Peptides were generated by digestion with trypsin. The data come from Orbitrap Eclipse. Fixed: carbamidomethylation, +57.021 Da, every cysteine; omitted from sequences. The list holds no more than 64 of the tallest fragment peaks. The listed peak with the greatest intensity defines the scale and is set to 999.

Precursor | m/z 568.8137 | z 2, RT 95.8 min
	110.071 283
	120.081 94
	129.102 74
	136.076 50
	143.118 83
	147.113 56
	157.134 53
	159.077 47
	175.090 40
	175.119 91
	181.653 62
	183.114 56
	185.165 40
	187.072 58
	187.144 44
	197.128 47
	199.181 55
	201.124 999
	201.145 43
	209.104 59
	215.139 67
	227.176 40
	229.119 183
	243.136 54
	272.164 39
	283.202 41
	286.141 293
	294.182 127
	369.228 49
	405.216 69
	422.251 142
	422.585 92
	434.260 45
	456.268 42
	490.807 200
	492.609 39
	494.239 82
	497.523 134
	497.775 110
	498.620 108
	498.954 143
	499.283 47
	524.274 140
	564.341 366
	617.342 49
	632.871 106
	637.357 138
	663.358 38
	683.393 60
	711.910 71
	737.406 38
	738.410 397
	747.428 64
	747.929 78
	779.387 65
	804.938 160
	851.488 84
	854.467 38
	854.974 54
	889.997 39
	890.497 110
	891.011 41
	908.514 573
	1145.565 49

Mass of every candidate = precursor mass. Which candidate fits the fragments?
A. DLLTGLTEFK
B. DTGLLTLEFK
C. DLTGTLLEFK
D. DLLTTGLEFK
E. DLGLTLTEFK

Pick E, DLGLTLTEFK. Ion matches (b and y): 6 for A, 3 for B, 4 for C, 4 for D and 9 for E.

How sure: confident
Ion assignments: {"y1 +K": 147.113, "y2 +F": 294.182, "y4 +TE": 524.274, "y5 +L": 637.357, "y6 +T": 738.410, "y7 +L": 851.488, "y8 +G": 908.514, "b2 +DL": 229.119, "b3 +G": 286.141, "y1-H2O": 129.102, "y3-H2O": 405.216, "y8-H2O": 890.497, "a2": 201.124, "internal LT-CO": 187.144, "internal LT-H2O": 197.128, "internal LT": 215.139, "F immonium": 120.081}